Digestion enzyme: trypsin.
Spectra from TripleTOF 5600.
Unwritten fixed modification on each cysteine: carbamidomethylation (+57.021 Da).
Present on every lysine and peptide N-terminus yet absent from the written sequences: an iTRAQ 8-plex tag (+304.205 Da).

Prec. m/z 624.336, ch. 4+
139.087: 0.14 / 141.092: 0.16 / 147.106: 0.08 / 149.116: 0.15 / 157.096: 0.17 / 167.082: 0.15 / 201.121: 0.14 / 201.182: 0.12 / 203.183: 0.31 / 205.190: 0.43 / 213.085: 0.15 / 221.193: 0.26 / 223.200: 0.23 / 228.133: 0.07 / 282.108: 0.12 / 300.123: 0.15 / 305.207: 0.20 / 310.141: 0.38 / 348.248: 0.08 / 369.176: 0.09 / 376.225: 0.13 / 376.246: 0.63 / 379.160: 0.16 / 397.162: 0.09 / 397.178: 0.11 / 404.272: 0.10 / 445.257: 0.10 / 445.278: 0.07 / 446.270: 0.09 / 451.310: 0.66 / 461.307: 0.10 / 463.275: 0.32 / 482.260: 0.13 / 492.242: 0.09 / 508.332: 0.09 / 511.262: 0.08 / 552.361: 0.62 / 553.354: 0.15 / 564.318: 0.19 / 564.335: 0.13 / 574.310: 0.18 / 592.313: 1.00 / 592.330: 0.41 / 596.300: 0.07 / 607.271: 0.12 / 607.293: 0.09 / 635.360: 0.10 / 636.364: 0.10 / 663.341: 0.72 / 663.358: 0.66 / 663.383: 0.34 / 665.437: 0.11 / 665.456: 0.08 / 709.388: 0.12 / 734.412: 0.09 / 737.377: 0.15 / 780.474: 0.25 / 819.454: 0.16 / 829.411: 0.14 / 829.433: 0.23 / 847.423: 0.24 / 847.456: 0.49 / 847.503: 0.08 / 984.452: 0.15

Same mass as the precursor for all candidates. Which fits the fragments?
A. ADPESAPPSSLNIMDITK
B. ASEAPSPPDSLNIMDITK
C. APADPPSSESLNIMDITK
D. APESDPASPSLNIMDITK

Result: B, ASEAPSPPDSLNIMDITK. b and y ions matched to peaks: 5 for A, 9 for B, 6 for C and 5 for D.

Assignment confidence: high
Peak identities:
* 310.141 = PPD internal
* 348.248 = a1
* 376.246 = b1
* 445.278 = b2-H2O
* 451.310 = y1
* 463.275 = b2
* 552.361 = y2
* 564.335 = a3
* 574.310 = b3-H2O
* 592.330 = b3
* 635.360 = a4
* 663.358 = b4
* 665.456 = y3
* 780.474 = y4
* 829.433 = b6-H2O
* 847.456 = b6